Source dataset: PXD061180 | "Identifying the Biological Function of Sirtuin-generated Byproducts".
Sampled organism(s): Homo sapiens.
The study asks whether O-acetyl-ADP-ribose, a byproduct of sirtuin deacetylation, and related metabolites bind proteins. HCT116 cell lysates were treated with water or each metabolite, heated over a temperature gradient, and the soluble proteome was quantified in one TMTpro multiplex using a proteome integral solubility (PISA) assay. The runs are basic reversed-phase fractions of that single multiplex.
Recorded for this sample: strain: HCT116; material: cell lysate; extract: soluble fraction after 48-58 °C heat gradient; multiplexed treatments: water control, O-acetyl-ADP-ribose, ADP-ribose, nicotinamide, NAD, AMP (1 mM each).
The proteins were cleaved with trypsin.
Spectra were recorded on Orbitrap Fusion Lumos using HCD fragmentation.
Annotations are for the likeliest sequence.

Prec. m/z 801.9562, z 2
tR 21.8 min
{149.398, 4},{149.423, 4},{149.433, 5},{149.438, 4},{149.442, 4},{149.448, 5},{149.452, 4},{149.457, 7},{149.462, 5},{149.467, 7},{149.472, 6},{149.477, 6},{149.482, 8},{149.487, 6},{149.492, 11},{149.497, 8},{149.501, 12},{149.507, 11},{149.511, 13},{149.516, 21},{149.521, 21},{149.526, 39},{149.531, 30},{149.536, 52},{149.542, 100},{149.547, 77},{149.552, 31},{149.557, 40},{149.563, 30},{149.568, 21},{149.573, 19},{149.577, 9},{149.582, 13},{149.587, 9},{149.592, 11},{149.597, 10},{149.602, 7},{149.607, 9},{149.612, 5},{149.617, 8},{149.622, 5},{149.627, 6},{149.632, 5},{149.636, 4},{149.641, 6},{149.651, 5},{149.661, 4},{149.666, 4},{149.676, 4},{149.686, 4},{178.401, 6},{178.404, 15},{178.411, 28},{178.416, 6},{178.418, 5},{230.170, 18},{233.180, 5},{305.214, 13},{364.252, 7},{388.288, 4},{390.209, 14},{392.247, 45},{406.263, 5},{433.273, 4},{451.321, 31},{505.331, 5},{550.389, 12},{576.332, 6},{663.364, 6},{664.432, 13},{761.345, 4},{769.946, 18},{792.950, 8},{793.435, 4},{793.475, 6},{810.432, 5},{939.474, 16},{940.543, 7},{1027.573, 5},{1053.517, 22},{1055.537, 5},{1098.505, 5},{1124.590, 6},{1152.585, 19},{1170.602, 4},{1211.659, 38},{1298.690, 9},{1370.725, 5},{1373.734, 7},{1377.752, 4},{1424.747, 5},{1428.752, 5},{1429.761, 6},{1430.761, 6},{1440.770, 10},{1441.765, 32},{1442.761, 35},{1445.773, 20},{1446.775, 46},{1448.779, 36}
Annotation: y1 (451.321), y2 (550.389), y3 (664.432), y4 (793.475), y5 (940.543), y6 (1027.573), y8 (1211.659), b1 (392.247), b3 (576.332), b4 (663.364), b5 (810.432), b6 (939.474), b7 (1053.517), b8 (1152.585), a1 (364.252), a8 (1124.590), parent-H2O^2 (792.950), parent-NH3^2 (793.435), whole tag (305.214)
Likeliest peptide: [TMTpro]-SPSSFENVK[TMTpro]
Confidence: 99%
PTMs: a TMTpro tag on the N-terminus and a TMTpro tag on K9
Elemental formula: C59[13C]14H117N13[15N]4O22
Calculated mass: 1601.8910 Da
Mass error: +4.3 ppm
Explained intensity: 20%
Bonds covered: 7 of 8
From protein: Cell division control protein 42 homolog (CDC42, P60953)
Residues: 86-94
Measured neutral mass: 1601.898 Da